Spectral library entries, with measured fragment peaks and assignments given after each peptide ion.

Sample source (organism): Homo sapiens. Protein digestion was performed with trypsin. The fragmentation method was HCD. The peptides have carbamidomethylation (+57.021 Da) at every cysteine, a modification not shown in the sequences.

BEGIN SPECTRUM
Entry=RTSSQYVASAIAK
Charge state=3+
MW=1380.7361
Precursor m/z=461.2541
peak_mz   I(rel)    assignment
-----------------------------
110.072   34
119.050   38
120.081   52
129.066   44
129.103   90        y1-18
130.087   29        y1-17
136.076   926       Imm-Y
141.067   31        int. AS-18
147.113   72        y1
157.134   43        int. AI-28
158.093   44
159.077   36        int. AS
171.113   41        int. VA
185.129   45        int. AI
186.088   38
200.140   42        y2-18
212.104   106       int. ASA-18
218.151   253       y2
230.114   85        int. ASA
235.145   102       int. YV-28
263.140   32        int. YV
271.639   81        b5-18(2+)
272.163   47        y6-17(2+)
280.644   34        b5(2+)
301.152   42
311.172   36
315.204   83
325.188   34
329.184   39        int. VASA
331.236   99        y3
339.666   41
341.018   39
343.199   121       int. ASAI
345.190   60        b3
359.029   389
362.174   41        b6(2+)
402.272   94        y4
404.230   38
414.207   142       b4-18
429.090   279
431.238   124
432.222   205       b4
442.269   38
445.122   43
449.248   216
472.225   143
489.305   280       y5
507.744   70
532.285   188       a5
542.339   49
560.278   999       b5
560.345   825       y6
562.271   57
562.363   57
659.411   402       y7
678.323   62
695.350   332       a6
706.318   118       b6-17
723.344   852       b6
794.415   32
805.378   34
822.480   179       y8
846.390   37
943.444   59
END SPECTRUM
Probability correct: 0.99